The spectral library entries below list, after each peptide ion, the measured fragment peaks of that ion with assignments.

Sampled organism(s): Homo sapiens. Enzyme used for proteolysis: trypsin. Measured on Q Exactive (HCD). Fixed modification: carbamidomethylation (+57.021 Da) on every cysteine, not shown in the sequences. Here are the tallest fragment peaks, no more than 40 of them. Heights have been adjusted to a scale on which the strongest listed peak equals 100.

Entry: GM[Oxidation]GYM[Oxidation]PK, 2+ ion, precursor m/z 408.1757
[101.071,8]
[102.055,6]
[110.071,21]
[113.071,21]
[116.071,9]
[124.039,100]
[129.102,67] <y_1-H2O>
[130.086,20] <y_1-NH3>
[136.076,10] <Imm-Y>
[141.066,41] <b_2-CH4SO>
[147.113,32] <y_1>
[175.119,18]
[188.038,25]
[205.065,12] <b_2>
[221.092,7]
[226.155,18] <y_2-H2O>
[241.061,8]
[244.166,76] <y_2>
[260.197,10]
[267.116,12]
[303.877,7]
[310.175,8]
[327.203,12] <y_3-CH4SO>
[344.177,27]
[347.665,22]
[358.208,23]
[368.127,8] <int M[Oxidation]GY>
[375.235,8]
[376.176,29] <prec-CH4SO²⁺>
[391.200,15] <y_3>
[432.256,11]
[444.187,8]
[503.329,11]
[539.248,6]
[547.287,59] <y_5-CH4SO>
[554.263,8] <y_4>
[555.251,23]
[611.285,58] <y_5>
[618.356,21]
[715.411,9]
Confidence in the match: confident, 99%

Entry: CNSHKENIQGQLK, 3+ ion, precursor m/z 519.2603
[110.071,30] <Imm-H>
[129.102,55] <y_1-H2O>
[130.086,17] <y_1-NH3>
[133.043,23] <a_1>
[147.113,26] <y_1>
[166.061,22]
[175.119,8]
[186.087,7]
[223.155,15]
[225.098,8]
[230.060,10]
[234.124,21]
[251.150,56]
[253.093,11]
[260.197,12] <y_2>
[299.062,13]
[366.177,14]
[373.219,12]
[427.167,7] <b_7-NH3²⁺>
[445.276,23] <y_4>
[455.269,23]
[462.256,69]
[469.711,11]
[478.225,7]
[486.303,10]
[501.280,15]
[510.771,11]
[513.256,9] <prec-H2O³⁺>
[513.585,13] <prec-NH3³⁺>
[556.308,19] <y_5-NH3>
[573.335,19] <y_5>
[597.833,9] <y_10²⁺>
[641.348,11] <y_11²⁺>
[671.418,43]
[781.370,10]
[786.445,100]
[800.463,7] <y_7>
[853.326,7] <b_7-NH3>
[909.467,10]
[929.503,10] <y_8>
Confidence in the match: confident, 99%

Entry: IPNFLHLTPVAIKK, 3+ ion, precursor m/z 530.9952
[110.071,22] <Imm-H>
[120.081,100] <Imm-F>
[129.102,73] <y_1-H2O>
[130.086,16] <y_1-NH3>
[146.060,12]
[147.113,26] <y_1>
[174.055,43]
[175.119,14]
[185.165,11]
[212.103,18]
[233.165,48]
[261.160,17]
[268.165,12] <int PVA>
[275.207,22] <y_2>
[305.160,13]
[318.145,35]
[328.228,12] <y_6²⁺>
[359.171,21] <int PNF>
[372.260,21]
[425.262,17]
[459.327,13] <y_4>
[493.636,11]
[586.272,18]
[609.313,23] <int PNFLH>
[655.449,42] <y_6>
[669.329,12]
[690.918,14] <y_12²⁺>
[700.351,17]
[722.396,21] <b_6>
[739.446,37] <y_13²⁺>
[756.496,24] <y_7>
[823.445,17]
[863.417,15]
[869.579,14] <y_8>
[912.414,22]
[913.418,33]
[1006.642,19] <y_9>
[1011.482,17]
[1012.489,23]
[1090.599,14]
Confidence in the match: confident, 99%

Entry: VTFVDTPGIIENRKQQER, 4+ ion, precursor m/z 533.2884
[120.081,69] <Imm-F>
[128.107,19]
[129.102,11]
[136.076,9]
[147.113,8]
[173.128,32] <a_2>
[174.055,10]
[175.119,12] <y_1>
[183.113,7] <b_2-H2O>
[201.123,20] <b_2>
[215.103,6] <int VD>
[217.082,7] <int DT>
[219.149,42] <int FV-CO>
[221.128,29] <int TF-CO>
[231.097,11]
[247.144,12] <int FV>
[249.123,13] <int TF>
[330.181,11] <b_3-H2O>
[348.155,9]
[362.171,8] <int FVD>
[479.762,16] <y_7²⁺>
[489.939,32] <y_12³⁺>
[519.808,7]
[539.366,13]
[544.283,20] <y_8²⁺>
[600.825,44] <y_9²⁺>
[657.367,14] <y_10²⁺>
[674.434,8]
[685.877,49] <y_11²⁺>
[702.429,19]
[719.455,17]
[725.891,11] <y_12-NH3²⁺>
[734.403,100] <y_12²⁺>
[762.914,7]
[784.927,45] <y_13²⁺>
[833.436,12] <y_14-H2O²⁺>
[833.934,14] <y_14-NH3²⁺>
[842.441,73] <y_14²⁺>
[891.975,26] <y_15²⁺>
[920.498,15]
Confidence in the match: confident, 99%

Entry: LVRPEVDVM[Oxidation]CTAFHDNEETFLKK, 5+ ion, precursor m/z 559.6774
[102.055,13] <Imm-E>
[104.053,56] <Imm-M>
[110.071,7] <Imm-H>
[120.081,19] <Imm-F>
[129.102,37] <y_1-H2O>
[147.113,11] <y_1>
[155.118,8]
[185.165,28] <a_2>
[187.108,36] <int VD-CO>
[201.069,11]
[203.121,9]
[213.160,9] <b_2>
[215.103,15] <int VD>
[275.208,14] <y_2>
[298.182,8] <b_5²⁺>
[369.260,9] <b_3>
[388.291,10] <y_3>
[405.229,14] <b_7²⁺>
[454.763,9] <b_8²⁺>
[482.271,8] <int VRPE>
[535.360,13] <y_4>
[544.595,17]
[595.355,62] <b_5>
[597.299,33]
[630.814,20] <y_10²⁺>
[636.407,19] <y_5>
[694.423,14] <b_6>
[696.367,50]
[704.347,19] <y_11²⁺>
[739.866,19] <y_12²⁺>
[765.449,8] <y_6>
[790.389,22] <y_13²⁺>
[795.437,16]
[807.382,17]
[809.450,100] <b_7>
[816.388,70]
[824.900,25]
[890.421,29]
[908.518,31] <b_8>
[1123.562,13] <y_9>
Confidence in the match: confident, 99%

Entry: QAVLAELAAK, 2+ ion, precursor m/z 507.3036
[101.071,8] <a_1>
[105.066,6]
[129.102,23] <y_1-H2O>
[130.086,13] <y_1-NH3>
[147.113,26] <y_1>
[154.097,24]
[155.081,25]
[172.108,29] <a_2>
[182.092,39] <b_2-H2O>
[183.076,10] <b_2-NH3>
[185.128,9] <int LA>
[185.165,10]
[200.103,24] <b_2>
[200.139,6] <y_2-H2O>
[218.150,31] <y_2>
[254.150,13]
[281.160,19] <b_3-H2O>
[282.145,16] <b_3-NH3>
[289.187,29] <y_3>
[299.171,18] <b_3>
[314.171,26] <int LAE>
[367.233,9]
[385.208,16] <int AELA>
[394.245,9] <b_4-H2O>
[395.227,10] <b_4-NH3>
[402.270,27] <y_4>
[456.245,9]
[465.281,9] <b_5-H2O>
[498.296,79] <prec-H2O²⁺>
[513.302,6] <y_5-H2O>
[527.291,6]
[531.313,35] <y_5>
[594.323,34] <b_6-H2O>
[602.349,100] <y_6>
[707.407,22] <b_7-H2O>
[715.433,80] <y_7>
[778.444,20] <b_8-H2O>
[814.501,46] <y_8>
[849.480,6] <b_9-H2O>
[885.539,9] <y_9>
Confidence in the match: confident, 99%